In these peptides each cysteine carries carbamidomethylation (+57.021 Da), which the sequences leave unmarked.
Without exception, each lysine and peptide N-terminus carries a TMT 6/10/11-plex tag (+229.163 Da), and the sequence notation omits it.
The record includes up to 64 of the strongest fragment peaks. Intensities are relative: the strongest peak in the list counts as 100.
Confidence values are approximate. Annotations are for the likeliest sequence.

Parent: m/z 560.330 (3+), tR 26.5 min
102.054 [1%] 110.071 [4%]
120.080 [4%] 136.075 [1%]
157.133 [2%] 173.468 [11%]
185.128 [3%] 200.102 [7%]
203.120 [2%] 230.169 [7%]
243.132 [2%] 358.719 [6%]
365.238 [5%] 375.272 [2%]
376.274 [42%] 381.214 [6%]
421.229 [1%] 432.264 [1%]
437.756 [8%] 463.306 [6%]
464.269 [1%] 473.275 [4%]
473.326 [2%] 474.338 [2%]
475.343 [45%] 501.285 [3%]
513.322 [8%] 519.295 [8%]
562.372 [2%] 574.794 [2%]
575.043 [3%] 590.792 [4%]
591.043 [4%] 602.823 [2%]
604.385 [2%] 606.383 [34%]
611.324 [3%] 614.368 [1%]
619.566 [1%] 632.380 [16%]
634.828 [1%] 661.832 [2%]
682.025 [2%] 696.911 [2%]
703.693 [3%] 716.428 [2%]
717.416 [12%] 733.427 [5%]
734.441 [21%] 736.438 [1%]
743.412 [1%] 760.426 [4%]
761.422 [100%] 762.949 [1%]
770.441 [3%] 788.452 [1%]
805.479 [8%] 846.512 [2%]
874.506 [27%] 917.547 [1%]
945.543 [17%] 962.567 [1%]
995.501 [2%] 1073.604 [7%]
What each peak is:
- 376.27: y1
- 475.34: y2
- 606.38: y3
- 734.44: y4
- 805.48: y5
- 432.26: b2
- 519.30: b3
- 632.38: b4
- 761.42: b5
- 874.51: b6
- 945.54: b7
- 1073.60: b8
- 716.43: y4-18
- 717.42: y4-17
- 788.45: y5-17
- 501.29: b3-18
- 614.37: b4-18
- 743.41: b5-18
- 604.39: a4
- 733.43: a5
- 846.51: a6
- 917.55: a7
- 157.13: LA-28 internal
- 185.13: LA internal
- 200.10: AQ internal
- 243.13: LE internal
- 102.05: imm(E)
- 230.17: tag ion
Proposed peptides:
1. TTSLELAQMVK	99%
PTMs: only the fixed ones
Elemental formula: C68[13C]8H133N15[15N]2O22S
Matched intensity: 76%
Cleavages seen: 9 of 10
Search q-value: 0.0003
Source protein: Putative ubiquitin fusion degradation protein (CTHT_0006190, G0RYC4)
Residues: 119-129
Organism: Chaetomium thermophilum
Order taken from the database: T1-T2

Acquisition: The sample derives from Thermochaetoides thermophila. Experimental condition: strain: CGMCC 3.17990; material: mycelium; medium: CCM medium; time: 3 days growth; temperature: 30, 50 and 55 °C mixed in one TMT set; fraction: 12. The digesting enzyme was trypsin. Spectra from Q Exactive Plus, fragmentation method HCD.